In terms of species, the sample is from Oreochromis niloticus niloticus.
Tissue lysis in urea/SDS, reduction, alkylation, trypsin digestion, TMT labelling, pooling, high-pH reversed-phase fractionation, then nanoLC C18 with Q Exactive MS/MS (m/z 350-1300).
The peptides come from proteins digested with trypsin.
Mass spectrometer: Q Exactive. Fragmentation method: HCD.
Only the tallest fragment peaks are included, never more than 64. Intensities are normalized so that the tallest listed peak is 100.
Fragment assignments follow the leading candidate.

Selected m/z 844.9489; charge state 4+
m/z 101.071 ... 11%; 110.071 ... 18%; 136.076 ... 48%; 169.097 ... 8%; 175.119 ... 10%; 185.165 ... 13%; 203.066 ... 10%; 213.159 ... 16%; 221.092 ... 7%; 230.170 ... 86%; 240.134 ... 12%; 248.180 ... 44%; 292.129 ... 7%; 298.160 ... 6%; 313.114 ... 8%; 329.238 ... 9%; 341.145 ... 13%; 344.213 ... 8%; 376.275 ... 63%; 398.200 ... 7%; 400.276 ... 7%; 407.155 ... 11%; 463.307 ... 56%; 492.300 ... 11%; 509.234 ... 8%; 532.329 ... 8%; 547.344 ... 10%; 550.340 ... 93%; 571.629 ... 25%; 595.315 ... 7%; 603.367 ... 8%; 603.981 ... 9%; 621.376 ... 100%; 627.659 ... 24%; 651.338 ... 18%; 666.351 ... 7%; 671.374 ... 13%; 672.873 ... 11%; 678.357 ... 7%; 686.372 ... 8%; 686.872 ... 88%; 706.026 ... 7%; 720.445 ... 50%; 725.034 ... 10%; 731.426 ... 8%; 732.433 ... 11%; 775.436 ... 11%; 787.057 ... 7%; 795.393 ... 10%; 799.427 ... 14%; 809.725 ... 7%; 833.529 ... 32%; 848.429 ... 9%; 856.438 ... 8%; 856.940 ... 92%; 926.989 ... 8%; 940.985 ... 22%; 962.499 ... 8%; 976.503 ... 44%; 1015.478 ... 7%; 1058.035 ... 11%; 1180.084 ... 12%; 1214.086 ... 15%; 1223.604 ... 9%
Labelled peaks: 376.275 = y1 +K[TMT6plex], 463.307 = y2 +S, 550.340 = y3 +S, 621.376 = y4 +A, 720.445 = y5 +V, 833.529 = y6 +L, 344.213 = b1 +[TMT6plex]-N, 595.315 = b3 +HN, 298.160 = b3^2+, 666.351 = b4 +A, 795.393 = b5 +E, 398.200 = b5^2+, 1015.478 = b7 +GY, 686.872 = b8^2+ +K[TMT6plex], 799.427 = b10^2+ +PQ, 856.940 = b11^2+ +D, 571.629 = b11^3+, 603.981 = b12^3+ +P, 940.985 = b13^2+ +A, 627.659 = b13^3+, 976.503 = b14^2+ +A, 651.338 = b14^3+, 1058.035 = b15^2+ +Y, 532.329 = y3-H2O, 603.367 = y4-H2O, 678.357 = b8-NH3^2+, 848.429 = b11-NH3^2+, 1214.086 = b19-H2O^2+, 169.097 = internal PA, 185.165 = internal VL-CO, 203.066 = internal DS, 213.159 = internal VL, 221.092 = internal GY, 240.134 = internal PAA, 292.129 = internal AYG, 341.145 = internal PQD, 407.155 = internal YGAD, 509.234 = internal PQDPA, 101.071 = immonium Q, 110.071 = immonium H, 136.076 = immonium Y, 230.170 = whole tag
Ranked matches: {"[TMT6plex]-NHNAEGYK[TMT6plex]PQDPAAYGADSVLVASSK[TMT6plex]": "very strong"}
PTMs: a TMT 6/10/11-plex tag on the N-terminus, a TMT 6/10/11-plex tag on K8 and a TMT 6/10/11-plex tag on K26 | Precursor error: -0.1 ppm | Share of listed intensity explained: 82% | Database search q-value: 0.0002 | Source protein: alpha-glucosidase (LOC100694894, A0A669DNW1) | Organism: Oreochromis niloticus